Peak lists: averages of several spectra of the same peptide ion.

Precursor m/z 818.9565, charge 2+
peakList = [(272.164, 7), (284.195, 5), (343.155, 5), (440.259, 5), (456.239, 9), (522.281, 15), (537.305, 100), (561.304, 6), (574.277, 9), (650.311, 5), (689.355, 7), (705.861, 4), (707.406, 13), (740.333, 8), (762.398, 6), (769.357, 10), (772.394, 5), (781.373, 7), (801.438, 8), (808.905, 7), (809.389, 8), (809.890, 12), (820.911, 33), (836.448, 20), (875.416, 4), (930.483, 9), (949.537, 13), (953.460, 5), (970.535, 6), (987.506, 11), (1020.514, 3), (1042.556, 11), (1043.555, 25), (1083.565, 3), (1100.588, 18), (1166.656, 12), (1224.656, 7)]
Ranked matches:
1) LLGEFQLEGIPPAPR | near certain
Molecular formula: C76H121N19O21
Matched intensity: 52%
Order not fixed by the main ion series: F5-Q6, P12-A13, P14-R15
Annotated peaks: 272.164 y(2) | 440.259 y(4) | 537.305 y(5) | 707.406 y(7) | 836.448 y(8) | 949.537 y(9) | 1224.656 y(11) | 705.861 y(13)++ | 762.398 y(14)++ | 284.195 b(3) | 801.438 b(7) | 930.483 b(8) | 987.506 b(9) | 1100.588 b(10) | 1083.565 b(10)-NH3

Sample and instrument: The sample material stems from Zea mays. Ion dissociation was performed by CID.